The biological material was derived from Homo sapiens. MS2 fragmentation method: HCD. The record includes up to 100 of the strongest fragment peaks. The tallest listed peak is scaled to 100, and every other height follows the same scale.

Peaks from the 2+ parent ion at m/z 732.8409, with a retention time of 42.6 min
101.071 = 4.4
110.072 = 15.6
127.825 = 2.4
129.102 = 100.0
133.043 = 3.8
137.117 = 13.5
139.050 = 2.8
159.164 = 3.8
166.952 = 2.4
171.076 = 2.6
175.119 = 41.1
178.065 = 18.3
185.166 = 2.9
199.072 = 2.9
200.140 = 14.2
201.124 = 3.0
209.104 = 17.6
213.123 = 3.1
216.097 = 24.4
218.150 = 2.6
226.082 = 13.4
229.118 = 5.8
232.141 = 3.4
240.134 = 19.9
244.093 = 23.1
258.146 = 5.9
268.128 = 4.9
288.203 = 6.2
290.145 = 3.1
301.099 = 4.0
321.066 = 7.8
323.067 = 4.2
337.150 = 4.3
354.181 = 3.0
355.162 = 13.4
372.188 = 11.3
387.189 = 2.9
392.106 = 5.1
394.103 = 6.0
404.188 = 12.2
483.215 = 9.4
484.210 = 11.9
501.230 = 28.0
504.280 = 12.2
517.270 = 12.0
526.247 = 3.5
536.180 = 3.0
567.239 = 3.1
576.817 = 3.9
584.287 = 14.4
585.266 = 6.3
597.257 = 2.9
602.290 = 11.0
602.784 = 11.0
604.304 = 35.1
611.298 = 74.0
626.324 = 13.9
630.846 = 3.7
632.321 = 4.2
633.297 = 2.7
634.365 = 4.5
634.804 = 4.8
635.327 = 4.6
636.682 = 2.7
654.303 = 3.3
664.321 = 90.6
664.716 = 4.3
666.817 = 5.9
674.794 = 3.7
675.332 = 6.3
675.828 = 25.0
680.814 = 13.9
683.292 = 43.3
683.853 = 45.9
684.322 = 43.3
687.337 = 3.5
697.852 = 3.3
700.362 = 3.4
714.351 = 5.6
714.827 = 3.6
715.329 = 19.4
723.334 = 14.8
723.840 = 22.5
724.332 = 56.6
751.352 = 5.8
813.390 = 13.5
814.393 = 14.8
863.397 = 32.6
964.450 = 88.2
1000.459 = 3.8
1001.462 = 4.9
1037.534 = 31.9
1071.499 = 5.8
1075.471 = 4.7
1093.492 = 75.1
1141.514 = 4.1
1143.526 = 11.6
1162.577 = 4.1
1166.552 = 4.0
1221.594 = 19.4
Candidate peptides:
1) NEKETMQSLNDR (99%)
Modifications: none
Chemical formula: C57H97N19O24S
Matched intensity: 50%
Cleavages seen: 10 of 11
Neutral mass: 1463.667 Da
Ion assignments:
  175.119 y1 +R
  290.145 y2 +D
  404.188 y3 +N
  517.270 y4 +L
  604.304 y5 +S
  863.397 y7 +MQ
  964.450 y8 +T
  1093.492 y9 +E
  1221.594 y10 +K
  611.298 y10^2
  675.828 y11^2 +E
  244.093 b2 +NE
  372.188 b3 +K
  501.230 b4 +E
  714.351 y6-H2O
  715.329 y6-NH3
  1075.471 y9-H2O
  602.290 y10-H2O^2
  602.784 y10-NH3^2
  666.817 y11-H2O^2
  226.082 b2-H2O
  354.181 b3-H2O
  355.162 b3-NH3
  483.215 b4-H2O
  484.210 b4-NH3
  216.097 a2
  723.840 parent-H2O^2
  724.332 parent-NH3^2
  201.124 internal SL
  240.134 internal EK-H2O
  258.146 internal EK
  387.189 internal EKE
  101.071 immonium Q